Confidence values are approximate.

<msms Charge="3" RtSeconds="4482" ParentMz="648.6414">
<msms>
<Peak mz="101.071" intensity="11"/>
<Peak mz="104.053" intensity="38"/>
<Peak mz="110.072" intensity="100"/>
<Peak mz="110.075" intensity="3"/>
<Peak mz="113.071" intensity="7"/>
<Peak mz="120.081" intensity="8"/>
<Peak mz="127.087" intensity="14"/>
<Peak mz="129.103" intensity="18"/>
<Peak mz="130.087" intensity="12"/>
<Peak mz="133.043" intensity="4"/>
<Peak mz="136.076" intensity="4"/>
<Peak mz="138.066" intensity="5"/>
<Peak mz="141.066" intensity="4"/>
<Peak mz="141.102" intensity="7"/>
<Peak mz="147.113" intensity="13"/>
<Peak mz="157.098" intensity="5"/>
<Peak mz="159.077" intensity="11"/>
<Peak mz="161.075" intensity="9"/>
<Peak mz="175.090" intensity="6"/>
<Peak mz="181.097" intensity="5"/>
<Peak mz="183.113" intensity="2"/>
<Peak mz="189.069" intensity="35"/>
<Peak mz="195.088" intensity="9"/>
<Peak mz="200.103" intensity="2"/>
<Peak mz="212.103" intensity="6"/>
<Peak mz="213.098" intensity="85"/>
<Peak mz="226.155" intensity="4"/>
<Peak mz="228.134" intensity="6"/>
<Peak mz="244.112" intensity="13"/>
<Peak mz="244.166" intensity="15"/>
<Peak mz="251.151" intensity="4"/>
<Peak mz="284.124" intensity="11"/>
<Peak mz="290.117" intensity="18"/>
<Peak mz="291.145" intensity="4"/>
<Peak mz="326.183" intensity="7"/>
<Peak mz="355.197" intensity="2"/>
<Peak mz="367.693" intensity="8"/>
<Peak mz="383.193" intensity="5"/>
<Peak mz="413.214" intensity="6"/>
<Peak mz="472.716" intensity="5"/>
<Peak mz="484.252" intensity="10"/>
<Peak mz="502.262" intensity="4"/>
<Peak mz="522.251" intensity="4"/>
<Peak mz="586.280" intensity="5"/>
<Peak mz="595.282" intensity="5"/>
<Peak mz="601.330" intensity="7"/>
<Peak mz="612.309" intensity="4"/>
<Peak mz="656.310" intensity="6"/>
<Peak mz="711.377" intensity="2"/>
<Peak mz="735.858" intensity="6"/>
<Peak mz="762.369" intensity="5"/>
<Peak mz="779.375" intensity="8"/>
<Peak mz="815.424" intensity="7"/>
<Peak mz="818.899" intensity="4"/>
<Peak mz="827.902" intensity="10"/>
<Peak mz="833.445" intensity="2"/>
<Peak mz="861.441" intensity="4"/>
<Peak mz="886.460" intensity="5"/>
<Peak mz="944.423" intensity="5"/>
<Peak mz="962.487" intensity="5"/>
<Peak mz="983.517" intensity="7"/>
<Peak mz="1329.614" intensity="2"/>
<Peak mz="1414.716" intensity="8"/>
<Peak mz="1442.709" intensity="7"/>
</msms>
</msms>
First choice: MGTPSC[+57.0215]NRLSEVQASLHG
Est. probability: 99%
Mods: carbamidomethylation on C6
Chemical formula: C78H130N26O28S2
Monoisotopic mass: 1942.8989 Da
Precursor mass error: +1.8 ppm
Share of listed intensity explained: 60%
Bond coverage: 10 of 17
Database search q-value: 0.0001
Protein's organism: Mus musculus
Measured neutral mass: 1942.902 Da
Order taken from the database: M1-G2, C6-E11, H17-G18
Fragment annotation: immonium Q = 101.071, immonium M = 104.053, immonium H = 110.072, immonium C(cam) = 133.043, int GT-H2O = 141.066, int GT = 159.077, a2 = 161.075, b2 = 189.069, y2-H2O = 195.088, int QA = 200.103, y2 = 213.098, int VQ = 228.134, int LH = 251.151, b3 = 290.117, y3 = 326.183, y4 = 413.214, y5 = 484.252, y6-NH3 = 595.282, y6 = 612.309, y7 = 711.377, y13^2 = 735.858, y14^2 = 779.375, y15-H2O^2 = 818.899, y15^2 = 827.902
Likely also present: LGC[+57.0215]RQFVTPADVVSGNPK (3+, m/z 649.00): y1 = 147.113, y2 = 244.166, y5 = 502.262, y6 = 601.330, b6 = 762.369, y8 = 815.424, b7 = 861.441, y9 = 886.460, b8 = 962.487, y10 = 983.517

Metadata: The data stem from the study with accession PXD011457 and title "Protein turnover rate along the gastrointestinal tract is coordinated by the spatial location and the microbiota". The analysed material came from Mus musculus. Sample details: fraction: SAX fraction pH 11. Protein cleavage by trypsin. The fragments were produced by HCD.